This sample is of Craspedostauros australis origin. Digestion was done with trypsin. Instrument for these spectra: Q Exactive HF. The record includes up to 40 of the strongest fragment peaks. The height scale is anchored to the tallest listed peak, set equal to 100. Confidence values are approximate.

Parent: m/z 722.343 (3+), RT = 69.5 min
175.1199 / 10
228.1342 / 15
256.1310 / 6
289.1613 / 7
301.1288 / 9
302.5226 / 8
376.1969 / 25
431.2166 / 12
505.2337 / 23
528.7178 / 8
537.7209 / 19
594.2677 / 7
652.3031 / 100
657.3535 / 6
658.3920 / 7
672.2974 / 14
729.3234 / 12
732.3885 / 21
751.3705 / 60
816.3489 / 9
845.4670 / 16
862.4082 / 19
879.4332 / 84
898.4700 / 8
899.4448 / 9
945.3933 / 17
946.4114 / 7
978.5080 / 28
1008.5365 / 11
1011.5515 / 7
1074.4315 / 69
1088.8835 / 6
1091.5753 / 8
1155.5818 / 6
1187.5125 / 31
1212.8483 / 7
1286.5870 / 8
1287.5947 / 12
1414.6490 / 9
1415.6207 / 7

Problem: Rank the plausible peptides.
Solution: YHEELGSEELVQVFESNR
Probability: 99%

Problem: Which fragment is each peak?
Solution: [(175.1199, "y1"), (289.1613, "y2"), (376.1969, "y3"), (505.2337, "y4"), (652.3031, "y5"), (751.3705, "y6"), (879.4332, "y7"), (978.5080, "y8"), (1091.5753, "y9"), (301.1288, "b2"), (672.2974, "b5"), (729.3234, "b6"), (816.3489, "b7"), (945.3933, "b8"), (1074.4315, "b9"), (537.7209, "b9^2"), (1187.5125, "b10"), (594.2677, "b10^2"), (1286.5870, "b11"), (1414.6490, "b12"), (862.4082, "y7-NH3"), (431.2166, "y7-H2O^2"), (528.7178, "b9-H2O^2"), (228.1342, "internal VQ")]

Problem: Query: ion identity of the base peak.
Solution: m/z 652.3031 is labelled y5, which refers to the last 5 residues (FESNR), charge 1+.